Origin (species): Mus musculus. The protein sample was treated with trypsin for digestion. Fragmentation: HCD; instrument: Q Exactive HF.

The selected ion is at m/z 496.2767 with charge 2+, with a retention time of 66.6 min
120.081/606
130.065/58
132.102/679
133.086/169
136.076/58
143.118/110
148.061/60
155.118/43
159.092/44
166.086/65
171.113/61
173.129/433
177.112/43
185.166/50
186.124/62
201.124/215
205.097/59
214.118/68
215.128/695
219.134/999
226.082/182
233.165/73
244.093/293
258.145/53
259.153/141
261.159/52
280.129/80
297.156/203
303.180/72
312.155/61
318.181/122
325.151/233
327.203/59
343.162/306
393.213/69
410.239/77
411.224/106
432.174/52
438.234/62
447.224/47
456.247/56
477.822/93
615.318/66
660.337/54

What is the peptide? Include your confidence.
ENVIFGISL
Reliability: 99%

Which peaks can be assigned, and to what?
* 219.13 = y2
* 132.10 = y1
* 120.08 = immonium F
* 343.16 = b3
* 244.09 = b2
* 325.15 = b3-H2O
* 201.12 = y2-H2O
* 226.08 = b2-H2O
* 318.18 = internal IFG
* 143.12 = internal GI-CO
* 233.17 = internal IF-CO
* 214.12 = internal NV
* 186.12 = internal NV-CO
* 438.23 = b4-H2O
* 171.11 = internal GI
* 205.10 = internal FG
* 327.20 = internal NVI
* 456.25 = b4
* 660.34 = b6
* 258.15 = internal GIS
* 261.16 = internal IF

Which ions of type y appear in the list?
y1 and y2.

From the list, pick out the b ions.
b2, b3, b4 and b6.